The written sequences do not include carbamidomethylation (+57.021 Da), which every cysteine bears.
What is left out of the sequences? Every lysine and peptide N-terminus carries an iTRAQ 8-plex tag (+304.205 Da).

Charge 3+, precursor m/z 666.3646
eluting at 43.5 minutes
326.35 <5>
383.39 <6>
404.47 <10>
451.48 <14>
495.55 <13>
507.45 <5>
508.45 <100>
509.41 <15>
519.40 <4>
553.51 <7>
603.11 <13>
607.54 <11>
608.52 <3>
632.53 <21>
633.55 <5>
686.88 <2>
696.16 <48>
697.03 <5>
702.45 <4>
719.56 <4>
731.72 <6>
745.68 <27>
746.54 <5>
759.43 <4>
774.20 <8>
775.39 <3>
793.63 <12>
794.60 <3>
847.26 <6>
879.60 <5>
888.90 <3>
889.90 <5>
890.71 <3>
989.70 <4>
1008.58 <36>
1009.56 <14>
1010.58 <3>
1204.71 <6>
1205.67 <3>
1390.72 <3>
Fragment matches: 451.48: y1+ +K | 508.45: y2+ +G | 607.54: y3+ +V | 793.63: y5+ +EG | 989.70: y7+ +PV | 495.55: y7++ | 404.47: b1+ +V | 519.40: b2+ +D | 632.53: b3+ +I | 719.56: b4+ +S | 879.60: b5+ +C | 1008.58: b6+ +E | 553.51: b7++ +P | 1204.71: b8+ +V | 603.11: b8++ | 1390.72: b10+ +EG | 696.16: b10++ | 745.68: b11++ +V | 774.20: b12++ +G | 686.88: b10-H2O++ | 509.41: y2+ M+1 | 608.52: y3+ M+1 | 633.55: b3+ M+1 | 794.60: y5+ M+1 | 1009.56: b6+ M+1 | 1205.67: b8+ M+1
Call: VDISCEPVEGVGK, 99%
Theoretical neutral mass: 1996.0761 Da | Precursor mass error: -2.0 ppm | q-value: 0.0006 | Protein match: TP53-binding protein 1 (Tp53bp1, F1M842) | Position in protein: 769-781 | Observed mass: 1996.072 Da | Order not shown by the fragments: E9-G10

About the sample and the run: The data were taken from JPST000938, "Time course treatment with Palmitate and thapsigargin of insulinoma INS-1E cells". Organism: Rattus rattus. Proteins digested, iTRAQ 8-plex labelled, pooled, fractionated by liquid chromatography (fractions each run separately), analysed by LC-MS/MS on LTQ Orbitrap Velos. Experimental condition: material: INS-1E insulinoma cells; strain: INS-1E. Digest: trypsin. Measured on LTQ Orbitrap Velos (CID). Fragments were measured at unit resolution, so match them within 0.5 m/z.